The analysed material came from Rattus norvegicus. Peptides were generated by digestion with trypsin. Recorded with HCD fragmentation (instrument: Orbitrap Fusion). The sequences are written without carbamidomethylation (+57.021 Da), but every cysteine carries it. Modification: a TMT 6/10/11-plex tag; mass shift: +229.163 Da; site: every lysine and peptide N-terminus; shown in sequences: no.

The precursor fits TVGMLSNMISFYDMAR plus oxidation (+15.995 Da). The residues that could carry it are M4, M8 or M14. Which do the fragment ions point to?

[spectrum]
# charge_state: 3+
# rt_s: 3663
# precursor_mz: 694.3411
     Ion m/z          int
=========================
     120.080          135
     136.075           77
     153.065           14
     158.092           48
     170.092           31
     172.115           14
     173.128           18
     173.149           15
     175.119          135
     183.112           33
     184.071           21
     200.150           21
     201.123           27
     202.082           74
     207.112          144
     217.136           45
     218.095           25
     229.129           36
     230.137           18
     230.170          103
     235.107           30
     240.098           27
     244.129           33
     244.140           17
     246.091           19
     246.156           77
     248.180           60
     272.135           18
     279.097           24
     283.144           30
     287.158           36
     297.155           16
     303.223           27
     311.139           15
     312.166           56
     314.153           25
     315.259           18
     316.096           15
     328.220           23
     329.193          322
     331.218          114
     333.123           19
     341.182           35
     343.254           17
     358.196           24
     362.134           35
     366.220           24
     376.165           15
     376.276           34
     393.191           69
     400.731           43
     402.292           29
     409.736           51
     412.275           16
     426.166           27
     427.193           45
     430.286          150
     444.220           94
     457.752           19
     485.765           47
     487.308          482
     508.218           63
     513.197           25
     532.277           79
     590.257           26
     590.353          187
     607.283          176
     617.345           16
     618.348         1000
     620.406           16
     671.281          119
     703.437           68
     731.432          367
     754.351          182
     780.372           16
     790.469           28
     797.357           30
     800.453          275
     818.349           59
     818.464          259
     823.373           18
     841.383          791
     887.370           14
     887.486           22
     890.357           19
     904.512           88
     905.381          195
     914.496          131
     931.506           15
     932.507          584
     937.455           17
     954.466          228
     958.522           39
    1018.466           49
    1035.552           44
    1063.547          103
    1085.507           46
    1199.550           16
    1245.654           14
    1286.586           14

Checked against y5+ at 671.281, y7+ at 905.381 and b8+ at 1063.547: M14 fits, no fit for M8. The assignment to M14 agrees with b4+ at 618.348, b5+ at 731.432 and b7+ at 932.507, while the assignment to M4 does not. The modification is assigned to M14: TVGMLSNMISFYDM[+15.9949]AR.

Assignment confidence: 99%
Peak identities: {"618.348": "b4+", "841.383": "y7-CH4SO+", "932.507": "b7+", "487.308": "b3+", "731.432": "b5+", "329.193": "y3-CH4SO+", "800.453": "b6-H2O+", "818.464": "b6+", "954.466": "y8-CH4SO+", "905.381": "y7+", "590.353": "a4+", "754.351": "y6-CH4SO+", "607.283": "y5-CH4SO+", "430.286": "b2+", "207.112": "int(SF-CO)", "175.119": "y1+", "120.080": "imm F", "914.496": "b7-H2O+", "671.281": "y5+", "331.218": "b1+", "230.170": "whole tag", "1063.547": "b8+", "444.220": "y4-CH4SO+", "904.512": "a7+", "136.075": "imm Y", "246.156": "y2+", "202.082": "int(SN)", "393.191": "y3+", "703.437": "a5+", "508.218": "y4+", "818.349": "y6+", "1018.466": "y8+", "158.092": "y1-NH3+", "1085.507": "y9-CH4SO+", "1035.552": "a8+", "229.129": "y2-NH3+", "183.112": "int(LS-H2O)", "283.144": "int(FY-CO)", "235.107": "int(SF)", "402.292": "a2+", "790.469": "a6+", "201.123": "int(LS)", "303.223": "a1+", "426.166": "int(FYD)", "513.197": "int(SFYD)", "218.095": "int(NM-CO)", "279.097": "int(YD)", "184.071": "int(SN-H2O)", "333.123": "int(SNM)", "246.091": "int(NM)", "173.128": "int(LS-CO)", "1199.550": "y10-CH4SO+", "412.275": "b2-H2O+", "311.139": "int(FY)", "376.165": "y3-NH3+", "887.370": "y7-H2O+", "1286.586": "y11-CH4SO+", "1245.654": "b10-H2O+"}